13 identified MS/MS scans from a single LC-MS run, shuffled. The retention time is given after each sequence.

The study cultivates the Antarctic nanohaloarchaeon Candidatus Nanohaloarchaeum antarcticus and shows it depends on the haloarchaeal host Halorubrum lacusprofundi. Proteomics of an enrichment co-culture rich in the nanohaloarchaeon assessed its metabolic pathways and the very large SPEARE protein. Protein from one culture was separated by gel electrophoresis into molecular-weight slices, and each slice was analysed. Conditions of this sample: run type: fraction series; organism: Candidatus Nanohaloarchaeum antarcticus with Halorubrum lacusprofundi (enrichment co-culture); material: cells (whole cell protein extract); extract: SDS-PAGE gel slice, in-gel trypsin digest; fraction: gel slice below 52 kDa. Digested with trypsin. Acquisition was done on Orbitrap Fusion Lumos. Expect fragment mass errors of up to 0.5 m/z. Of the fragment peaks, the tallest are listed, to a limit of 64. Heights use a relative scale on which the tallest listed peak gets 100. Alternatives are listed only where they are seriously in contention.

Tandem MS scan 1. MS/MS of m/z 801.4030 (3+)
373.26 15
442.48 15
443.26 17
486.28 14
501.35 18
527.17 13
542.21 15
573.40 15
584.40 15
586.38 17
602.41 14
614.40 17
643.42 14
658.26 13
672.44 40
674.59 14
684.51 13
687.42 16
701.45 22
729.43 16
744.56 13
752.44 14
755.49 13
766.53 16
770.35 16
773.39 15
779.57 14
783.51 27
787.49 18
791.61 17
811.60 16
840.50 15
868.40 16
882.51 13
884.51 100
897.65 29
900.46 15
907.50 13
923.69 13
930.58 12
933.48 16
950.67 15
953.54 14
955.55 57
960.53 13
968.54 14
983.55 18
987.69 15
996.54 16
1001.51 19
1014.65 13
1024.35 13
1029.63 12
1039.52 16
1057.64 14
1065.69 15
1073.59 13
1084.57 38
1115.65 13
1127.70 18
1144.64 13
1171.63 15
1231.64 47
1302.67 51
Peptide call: TDAGVSAVAQTVAFEAPDWLTPR, near certain, 99%
Annotation: 884.51 [y_7], 955.55 [y_8], 1302.67 [y_11], 1231.64 [y_10], 672.44 [y_5], 1084.57 [y_9], 701.45 [b_8 or y_12^2+], 1001.51 [b_11], 787.49 [y_6], 983.55 [b_11-18], 501.35 [b_11^2+], 586.38 [b_13^2+], 900.46 [b_10], 373.26 [y_3], 1171.63 [b_13], 602.41 [b_7], 486.28 [y_4], 882.51 [b_10-18], 1029.63 [y_19^2+]
Retention time: 41.5 min

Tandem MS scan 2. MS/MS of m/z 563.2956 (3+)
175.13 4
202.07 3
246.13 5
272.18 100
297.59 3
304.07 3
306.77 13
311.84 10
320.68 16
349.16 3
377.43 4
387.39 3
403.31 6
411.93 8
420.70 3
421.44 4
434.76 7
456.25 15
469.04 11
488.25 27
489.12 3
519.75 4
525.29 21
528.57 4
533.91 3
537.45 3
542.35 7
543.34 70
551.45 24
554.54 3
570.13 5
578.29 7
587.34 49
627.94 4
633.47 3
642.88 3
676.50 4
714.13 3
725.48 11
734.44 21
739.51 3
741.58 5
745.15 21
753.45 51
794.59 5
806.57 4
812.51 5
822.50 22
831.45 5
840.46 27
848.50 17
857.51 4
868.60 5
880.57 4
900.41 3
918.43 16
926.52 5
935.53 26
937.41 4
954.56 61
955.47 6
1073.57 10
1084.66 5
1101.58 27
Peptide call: RALDSPLSNFVTDPR, near certain, 99%
Annotation: 272.18 [y_2], 543.34 [b_5], 954.56 [b_9], 753.45 [b_7], 587.34 [y_5], 1101.58 [b_10], 488.25 [y_4], 840.46 [b_8], 935.53 [y_8], 551.45 [b_10^2+], 822.50 [b_8-18], 734.44 [y_6], 848.50 [y_7], 320.68 [b_6^2+], 918.43 [y_8-17], 456.25 [b_4], 725.48 [a_7], 1073.57 [a_10], 311.84 [b_6-18^2+], 411.93 [b_8-18^2+], 955.47 [b_9 13C], 831.45 [y_7-17], 175.13 [y_1], 377.43 [b_7^2+], 420.70 [b_8^2+], 489.12 [y_4 13C]
Retention time: 33.1 min

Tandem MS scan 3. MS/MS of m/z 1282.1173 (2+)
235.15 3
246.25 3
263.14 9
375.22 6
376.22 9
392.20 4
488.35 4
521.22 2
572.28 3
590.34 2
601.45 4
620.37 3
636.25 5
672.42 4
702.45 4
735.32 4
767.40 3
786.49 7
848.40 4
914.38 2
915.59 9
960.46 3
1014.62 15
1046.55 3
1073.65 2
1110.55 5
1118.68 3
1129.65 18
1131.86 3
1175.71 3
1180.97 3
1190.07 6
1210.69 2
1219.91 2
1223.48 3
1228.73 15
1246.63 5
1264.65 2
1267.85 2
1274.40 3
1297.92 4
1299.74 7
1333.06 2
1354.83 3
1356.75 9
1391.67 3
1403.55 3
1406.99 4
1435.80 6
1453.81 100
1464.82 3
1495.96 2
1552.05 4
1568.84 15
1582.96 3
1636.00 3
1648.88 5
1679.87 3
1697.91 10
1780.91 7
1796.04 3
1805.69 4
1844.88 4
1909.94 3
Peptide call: YVLVDEM(+15.99)EDPGAVDVENALIEAR, near certain, 99%
Annotation: 1453.81 [y_14], 1129.65 [y_10], 1568.84 [y_15], 1014.62 [y_9], 1228.73 [y_11], 1697.91 [y_16], 263.14 [b_2], 915.59 [y_8], 376.22 [b_3], 1356.75 [y_13], 1299.74 [y_12], 786.49 [y_7], 1435.80 [y_14-18], 375.22 [y_3], 1110.55 [b_9], 1246.63 [b_11-18], 1648.88 [b_15], 488.35 [y_4], 1844.88 [y_17], 848.40 [b_7-18], 601.45 [y_5], 672.42 [y_6], 235.15 [a_2], 246.25 [y_2], 572.28 [b_5-18], 1679.87 [y_16-18], 1264.65 [b_11], 1210.69 [y_11-18], 590.34 [b_5]
Retention time: 38.0 min

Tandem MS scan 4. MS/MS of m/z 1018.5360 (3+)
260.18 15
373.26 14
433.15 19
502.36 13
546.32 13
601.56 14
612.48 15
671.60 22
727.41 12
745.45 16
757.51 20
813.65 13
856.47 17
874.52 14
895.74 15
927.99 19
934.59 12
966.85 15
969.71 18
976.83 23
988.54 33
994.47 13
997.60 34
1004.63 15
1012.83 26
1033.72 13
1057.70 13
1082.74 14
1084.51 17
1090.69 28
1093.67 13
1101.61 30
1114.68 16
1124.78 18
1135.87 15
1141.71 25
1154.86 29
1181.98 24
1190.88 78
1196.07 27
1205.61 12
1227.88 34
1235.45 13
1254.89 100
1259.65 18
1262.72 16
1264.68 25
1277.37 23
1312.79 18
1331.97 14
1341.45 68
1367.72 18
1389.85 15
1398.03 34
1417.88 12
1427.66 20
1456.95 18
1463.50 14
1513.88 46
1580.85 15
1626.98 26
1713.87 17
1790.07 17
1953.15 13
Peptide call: SANC(+57.02)LKAENIYYIGDLIQRTEVELLK, near certain, 99%
Annotation: 1254.89 [y_21^2+], 1190.88 [y_20^2+], 1341.45 [b_23^2+], 1513.88 [y_13], 1398.03 [b_24^2+], 988.54 [b_9], 1101.61 [b_10], 1090.69 [y_18^2+], 1626.98 [y_14], 1012.83 [precursor-18^3+], 1264.68 [b_11], 671.60 [y_11^2+], 1427.66 [b_12], 757.51 [y_13^2+], 433.15 [b_4], 927.99 [y_23^3+], 1456.95 [y_12], 1084.51 [b_10-17], 856.47 [b_8-18], 1790.07 [y_15], 745.45 [b_7], 895.74 [y_15^2+], 260.18 [y_2], 874.52 [b_8], 373.26 [y_3], 601.56 [y_5], 1953.15 [y_16], 1033.72 [y_17^2+], 502.36 [y_4], 546.32 [b_5], 727.41 [b_7-18]
Retention time: 42.9 min

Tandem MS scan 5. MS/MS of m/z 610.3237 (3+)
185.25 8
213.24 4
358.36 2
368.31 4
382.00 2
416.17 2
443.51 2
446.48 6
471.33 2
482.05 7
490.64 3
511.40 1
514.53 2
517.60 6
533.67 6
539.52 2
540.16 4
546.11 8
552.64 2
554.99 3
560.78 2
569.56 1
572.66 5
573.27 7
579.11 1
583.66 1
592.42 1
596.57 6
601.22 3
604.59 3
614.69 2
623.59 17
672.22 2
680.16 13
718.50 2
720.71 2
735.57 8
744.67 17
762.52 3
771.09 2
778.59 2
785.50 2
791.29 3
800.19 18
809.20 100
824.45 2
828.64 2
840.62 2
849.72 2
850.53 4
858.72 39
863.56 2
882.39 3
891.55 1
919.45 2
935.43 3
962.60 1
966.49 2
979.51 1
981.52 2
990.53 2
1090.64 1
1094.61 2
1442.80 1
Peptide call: IVEEIHEEDLKYRR, near certain, 99%
Annotation: 809.20 [y_12^2+], 858.72 [y_13^2+], 800.19 [y_12-18^2+], 744.67 [y_11^2+], 623.59 [y_9^2+], 680.16 [y_10^2+], 546.11 [y_8-18^2+], 185.25 [a_2], 735.57 [y_5], 368.31 [y_5^2+], 213.24 [b_2], 554.99 [y_8^2+], 1094.61 [b_9], 471.33 [b_4]
Retention time: 25.0 min

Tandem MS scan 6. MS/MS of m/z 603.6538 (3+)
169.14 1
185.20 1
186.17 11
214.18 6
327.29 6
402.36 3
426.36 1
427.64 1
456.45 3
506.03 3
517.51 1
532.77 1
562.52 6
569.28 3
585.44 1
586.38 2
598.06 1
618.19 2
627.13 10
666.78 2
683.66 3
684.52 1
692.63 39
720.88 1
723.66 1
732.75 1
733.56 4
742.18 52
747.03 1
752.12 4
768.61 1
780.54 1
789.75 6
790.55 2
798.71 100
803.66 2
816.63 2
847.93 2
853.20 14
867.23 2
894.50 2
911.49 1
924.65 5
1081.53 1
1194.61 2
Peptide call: NVLVMELVGHAEDRAR, near certain, 99%
Annotation: 798.71 [y_14^2+], 742.18 [y_13^2+], 692.63 [y_12^2+], 186.17 [a_2], 627.13 [y_11^2+], 214.18 [b_2], 327.29 [b_3], 562.52 [y_10^2+], 506.03 [y_9^2+], 456.45 [y_8^2+], 402.36 [y_3], 911.49 [y_8]
Retention time: 34.0 min

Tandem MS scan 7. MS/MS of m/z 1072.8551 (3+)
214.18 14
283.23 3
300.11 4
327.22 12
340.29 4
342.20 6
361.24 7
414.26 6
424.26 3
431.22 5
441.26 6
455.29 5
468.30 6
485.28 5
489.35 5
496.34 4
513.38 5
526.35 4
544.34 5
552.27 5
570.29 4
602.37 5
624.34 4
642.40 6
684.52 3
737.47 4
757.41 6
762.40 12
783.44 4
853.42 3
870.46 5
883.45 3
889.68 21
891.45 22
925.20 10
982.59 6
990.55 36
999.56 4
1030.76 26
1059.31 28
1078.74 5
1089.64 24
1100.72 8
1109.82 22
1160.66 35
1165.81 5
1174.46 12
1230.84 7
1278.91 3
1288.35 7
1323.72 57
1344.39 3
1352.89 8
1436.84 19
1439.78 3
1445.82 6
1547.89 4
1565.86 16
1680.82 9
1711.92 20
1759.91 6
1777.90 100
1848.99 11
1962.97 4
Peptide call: VNLWEDLETGPNAPDEIYAVVEC(+57.02)LKGER, near certain, 99%
Annotation: 1777.90 [y_15], 1323.72 [y_11], 990.55 [y_8], 1160.66 [y_10], 1059.31 [y_19^2+], 1030.76 [y_18^2+], 1089.64 [y_9], 1109.82 [y_20^2+], 891.45 [y_7], 889.68 [y_15^2+], 1436.84 [y_12], 1565.86 [y_13], 214.18 [b_2], 762.40 [y_6], 327.22 [b_3], 1174.46 [y_21^2+], 1848.99 [y_16], 925.20 [y_16^2+], 1680.82 [y_14], 1352.89 [y_24^2+], 1230.84 [y_22^2+], 361.24 [y_3], 1288.35 [y_23^2+], 1445.82 [y_25^2+], 642.40 [b_5], 1759.91 [y_15-18], 757.41 [b_6], 513.38 [b_4], 870.46 [b_7], 602.37 [y_5], 489.35 [y_4], 1962.97 [y_17], 624.34 [b_5-18], 1547.89 [y_13-18], 999.56 [b_8], 853.42 [b_7-17], 1439.78 [b_13]
Retention time: 43.9 min

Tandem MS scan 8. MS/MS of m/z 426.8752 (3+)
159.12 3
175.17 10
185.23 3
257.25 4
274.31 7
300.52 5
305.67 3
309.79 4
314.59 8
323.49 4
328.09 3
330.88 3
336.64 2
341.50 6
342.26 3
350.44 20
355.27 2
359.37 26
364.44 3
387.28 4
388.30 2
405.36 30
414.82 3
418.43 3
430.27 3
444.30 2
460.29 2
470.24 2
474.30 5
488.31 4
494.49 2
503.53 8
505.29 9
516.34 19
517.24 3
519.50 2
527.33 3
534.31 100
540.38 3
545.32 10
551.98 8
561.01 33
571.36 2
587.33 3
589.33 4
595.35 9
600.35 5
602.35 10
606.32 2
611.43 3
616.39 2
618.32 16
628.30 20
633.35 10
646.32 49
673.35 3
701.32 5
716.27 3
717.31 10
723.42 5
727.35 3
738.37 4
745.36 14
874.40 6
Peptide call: GTDRDTVEMVR, near certain, 99%
Annotation: 534.31 [y_4], 646.32 [b_6], 561.01 [y_9^2+], 405.36 [y_3], 628.30 [b_6-18], 516.34 [y_4-18], 618.32 [a_6], 745.36 [b_7], 175.17 [y_1], 545.32 [b_5], 633.35 [y_5], 602.35 [y_10-18^2+], 314.59 [b_6-18^2+], 503.53 [y_8^2+ or b_9^2+], 274.31 [y_2], 874.40 [b_8], 257.25 [y_2-17], 387.28 [y_3-18], 727.35 [b_7-18], 611.43 [y_10^2+], 517.24 [y_4-18 13C], 430.27 [b_4], 159.12 [b_2]
Retention time: 23.6 min

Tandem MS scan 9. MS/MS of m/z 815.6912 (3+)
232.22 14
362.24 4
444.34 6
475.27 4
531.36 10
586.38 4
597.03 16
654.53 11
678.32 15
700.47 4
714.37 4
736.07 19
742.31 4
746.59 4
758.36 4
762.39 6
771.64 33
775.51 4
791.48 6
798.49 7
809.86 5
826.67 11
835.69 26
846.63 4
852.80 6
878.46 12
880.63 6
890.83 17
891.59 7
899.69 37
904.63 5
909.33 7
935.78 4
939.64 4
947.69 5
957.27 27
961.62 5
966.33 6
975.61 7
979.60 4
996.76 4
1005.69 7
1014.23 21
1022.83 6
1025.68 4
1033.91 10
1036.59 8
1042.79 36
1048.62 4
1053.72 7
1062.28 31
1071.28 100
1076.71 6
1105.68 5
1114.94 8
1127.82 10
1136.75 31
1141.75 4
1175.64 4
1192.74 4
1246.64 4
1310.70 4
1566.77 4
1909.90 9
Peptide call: (+42.01)-MMGGNDQQAYDRGTSLFSPDGR, near certain, 99%
Annotation: 1071.28 [y_20^2+], 899.69 [y_16^2+], 1042.79 [y_19^2+], 771.64 [y_14^2+], 1136.75 [y_21^2+], 1062.28 [y_20-18^2+], 957.27 [y_17^2+], 835.69 [y_15^2+], 1014.23 [y_18^2+], 736.07 [y_13^2+], 890.83 [y_16-18^2+ or y_16-17^2+], 597.03 [y_11^2+], 678.32 [y_6], 232.22 [y_2], 878.46 [y_8], 654.53 [y_12^2+], 826.67 [y_15-18^2+], 1127.82 [y_21-18^2+ or b_21-17^2+], 531.36 [y_5], 1033.91 [y_19-18^2+ or y_19-17^2+], 1036.59 [y_10], 791.48 [y_7], 762.39 [y_14-18^2+], 444.34 [y_4], 961.62 [y_9-18], 809.86 [precursor-18^3+], 979.60 [y_9], 1192.74 [y_11], 775.51 [b_14-18^2+], 1175.64 [y_11-17], 758.36 [b_7-18], 362.24 [b_3]
Retention time: 34.8 min

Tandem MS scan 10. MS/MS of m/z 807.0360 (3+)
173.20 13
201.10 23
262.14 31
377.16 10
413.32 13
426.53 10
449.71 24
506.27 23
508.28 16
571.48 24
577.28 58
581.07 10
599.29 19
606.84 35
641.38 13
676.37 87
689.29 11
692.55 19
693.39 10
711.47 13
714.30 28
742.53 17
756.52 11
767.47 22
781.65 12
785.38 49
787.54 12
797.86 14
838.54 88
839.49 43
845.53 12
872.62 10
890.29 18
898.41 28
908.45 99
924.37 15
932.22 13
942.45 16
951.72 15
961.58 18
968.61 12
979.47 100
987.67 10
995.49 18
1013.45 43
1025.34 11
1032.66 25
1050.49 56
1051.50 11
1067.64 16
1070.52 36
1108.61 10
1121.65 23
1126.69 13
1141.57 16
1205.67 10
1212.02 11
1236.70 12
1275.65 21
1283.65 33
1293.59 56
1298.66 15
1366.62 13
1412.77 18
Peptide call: EVPTVDADDAIGDAAATMVAEDSR, near certain, 99%
Annotation: 979.47 [y_9], 908.45 [y_8], 676.37 [y_6], 577.28 [y_5], 1050.49 [y_10], 1293.59 [y_13], 1013.45 [b_10], 1070.52 [b_22-18^2+], 262.14 [y_2], 201.10 [a_2], 1121.65 [y_11], 506.27 [y_4], 995.49 [b_10-18], 508.28 [b_5-18], 942.45 [b_9], 1298.66 [b_13], 924.37 [b_9-18], 797.86 [b_17-18^2+], 1126.69 [b_11], 641.38 [b_6], 845.53 [y_17-18^2+], 1236.70 [y_12], 756.52 [b_16^2+], 1051.50 [y_10 13C], 1108.61 [b_11-18], 872.62 [b_18^2+], 377.16 [y_3]
Retention time: 37.3 min

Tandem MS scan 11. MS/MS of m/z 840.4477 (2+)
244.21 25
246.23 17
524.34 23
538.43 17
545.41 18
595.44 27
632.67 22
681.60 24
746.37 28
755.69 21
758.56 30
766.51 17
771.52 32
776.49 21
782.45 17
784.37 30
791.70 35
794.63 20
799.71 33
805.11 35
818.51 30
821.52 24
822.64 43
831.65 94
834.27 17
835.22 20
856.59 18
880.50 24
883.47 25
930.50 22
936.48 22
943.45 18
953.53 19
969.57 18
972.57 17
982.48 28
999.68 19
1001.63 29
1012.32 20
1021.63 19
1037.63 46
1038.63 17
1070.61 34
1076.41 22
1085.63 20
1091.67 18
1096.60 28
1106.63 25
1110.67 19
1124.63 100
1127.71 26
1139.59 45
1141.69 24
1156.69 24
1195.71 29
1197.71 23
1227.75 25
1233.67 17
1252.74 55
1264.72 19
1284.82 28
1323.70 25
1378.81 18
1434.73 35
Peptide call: VAEQKSTDLLAYDVK, near certain, 99%
Annotation: 1124.63 [y_10], 831.65 [precursor-18^2+], 1252.74 [y_11], 1037.63 [y_9], 1139.59 [b_11-17], 1434.73 [b_13], 595.44 [y_5], 1106.63 [y_10-18], 1156.69 [b_11], 821.52 [y_7], 524.34 [y_4], 936.48 [y_8], 755.69 [y_13^2+], 1085.63 [b_10], 538.43 [b_5-18], 246.23 [y_2], 972.57 [b_9], 1038.63 [y_9 13C]
Retention time: 29.2 min

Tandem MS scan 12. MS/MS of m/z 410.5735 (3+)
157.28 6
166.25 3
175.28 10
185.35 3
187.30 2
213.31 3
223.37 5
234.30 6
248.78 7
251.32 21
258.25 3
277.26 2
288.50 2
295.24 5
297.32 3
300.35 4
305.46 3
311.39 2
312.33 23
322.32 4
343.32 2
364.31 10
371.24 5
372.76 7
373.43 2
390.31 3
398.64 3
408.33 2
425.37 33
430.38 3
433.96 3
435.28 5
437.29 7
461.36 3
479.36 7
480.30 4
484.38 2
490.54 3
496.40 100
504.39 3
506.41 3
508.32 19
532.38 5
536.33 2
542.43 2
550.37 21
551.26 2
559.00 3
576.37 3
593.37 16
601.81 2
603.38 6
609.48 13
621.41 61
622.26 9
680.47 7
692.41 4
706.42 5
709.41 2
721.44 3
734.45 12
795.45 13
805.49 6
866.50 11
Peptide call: LHLADAIAIHR, near certain, 99%
Annotation: 496.40 [y_4], 621.41 [b_6], 425.37 [y_3], 312.33 [y_2], 251.32 [b_2], 550.37 [b_5], 593.37 [a_6], 609.48 [y_5], 795.45 [y_7], 734.45 [b_7], 866.50 [y_8], 175.28 [y_1], 364.31 [b_3], 622.26 [b_6 13C], 680.47 [y_6], 479.36 [y_4-17], 603.38 [b_6-18], 805.49 [b_8], 532.38 [b_5-18], 435.28 [b_4], 295.24 [y_2-17], 559.00 [y_10^2+], 433.96 [y_8^2+], 408.33 [y_3-17], 551.26 [b_5 13C]
Retention time: 29.0 min

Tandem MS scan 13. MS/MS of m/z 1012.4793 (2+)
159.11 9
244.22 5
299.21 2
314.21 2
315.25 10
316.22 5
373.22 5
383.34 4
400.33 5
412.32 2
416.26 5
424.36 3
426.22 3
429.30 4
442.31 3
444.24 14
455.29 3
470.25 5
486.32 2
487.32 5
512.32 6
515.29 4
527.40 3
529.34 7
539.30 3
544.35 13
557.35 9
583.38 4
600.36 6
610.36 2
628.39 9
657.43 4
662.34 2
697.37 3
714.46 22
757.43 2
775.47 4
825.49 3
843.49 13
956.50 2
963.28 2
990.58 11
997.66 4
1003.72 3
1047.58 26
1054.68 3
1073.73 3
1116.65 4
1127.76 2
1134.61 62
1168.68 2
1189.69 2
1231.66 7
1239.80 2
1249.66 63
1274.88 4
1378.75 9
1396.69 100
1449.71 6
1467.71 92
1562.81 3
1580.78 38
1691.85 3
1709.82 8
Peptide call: AGWELAFDSGFEGLGSGPAR, near certain, 99%
Annotation: 1396.69 [y_14], 1467.71 [y_15], 1249.66 [y_13], 1134.61 [y_12], 1580.78 [y_16], 1047.58 [y_11], 714.46 [y_8], 444.24 [b_4], 843.49 [y_9], 544.35 [y_6], 990.58 [y_10], 315.25 [b_3], 628.39 [b_6], 1378.75 [y_14-18], 557.35 [b_5], 159.11 [imm(W)], 1709.82 [y_17], 529.34 [a_5], 1231.66 [y_13-18], 1449.71 [y_15-18], 600.36 [a_6], 400.33 [y_4], 487.32 [y_5], 470.25 [y_5-17], 416.26 [a_4], 1116.65 [y_12-18], 383.34 [y_4-17], 657.43 [y_7], 775.47 [b_7], 515.29 [y_11-18^2+], 527.40 [y_6-17], 426.22 [b_4-18], 1562.81 [y_16-18], 825.49 [y_9-18], 1691.85 [y_17-18], 697.37 [y_8-17], 539.30 [b_5-18], 1003.72 [precursor-18^2+], 610.36 [b_6-18], 757.43 [b_7-18]
Retention time: 39.7 min